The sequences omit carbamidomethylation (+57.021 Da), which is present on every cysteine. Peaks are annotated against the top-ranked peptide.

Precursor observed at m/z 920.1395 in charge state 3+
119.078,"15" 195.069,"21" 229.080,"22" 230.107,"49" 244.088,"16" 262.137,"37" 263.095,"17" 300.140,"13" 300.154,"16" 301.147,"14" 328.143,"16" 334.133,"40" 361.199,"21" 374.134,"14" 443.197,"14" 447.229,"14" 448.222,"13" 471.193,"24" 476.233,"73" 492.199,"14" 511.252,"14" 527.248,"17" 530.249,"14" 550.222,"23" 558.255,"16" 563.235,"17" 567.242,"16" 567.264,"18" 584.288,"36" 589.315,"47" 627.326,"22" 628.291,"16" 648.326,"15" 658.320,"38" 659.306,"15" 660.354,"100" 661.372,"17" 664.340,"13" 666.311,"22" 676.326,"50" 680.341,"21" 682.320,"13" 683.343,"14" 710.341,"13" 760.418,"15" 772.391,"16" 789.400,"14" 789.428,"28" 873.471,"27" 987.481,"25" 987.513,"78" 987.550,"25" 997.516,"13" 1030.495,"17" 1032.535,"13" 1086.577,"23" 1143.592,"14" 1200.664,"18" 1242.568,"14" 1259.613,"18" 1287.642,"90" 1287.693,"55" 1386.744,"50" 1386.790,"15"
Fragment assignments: 262.14 -> y2 +DK | 476.23 -> y4 +DV | 589.32 -> y5 +L | 660.35 -> y6 +A | 873.47 -> y8 +NV | 987.51 -> y9 +N | 1086.58 -> y10 +V | 1287.64 -> y12 +SN | 1386.74 -> y13 +V | 563.24 -> b5 | 676.33 -> b6 +L | 789.43 -> b7 +I | 1259.61 -> b12 | 230.11 -> y4-NH3 2+ | 658.32 -> b6-H2O | 659.31 -> b6-NH3 | 772.39 -> b7-NH3 | 1242.57 -> b12-NH3 | 300.15 -> internal DAL | 301.15 -> internal VSN
Best hit: TQFDALIGNANNLVSNVNNVALDVDK (very high)
Mods: none
Molecular formula: C118H192N34O42
Monoisotopic mass: 2757.3933 Da
Error: +1.2 ppm
Cleavages seen: 13 of 25
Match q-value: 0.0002

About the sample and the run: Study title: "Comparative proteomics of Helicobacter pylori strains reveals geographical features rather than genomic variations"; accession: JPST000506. Sample details: organism: Helicobacter pylori. Proteolytic enzyme: trypsin.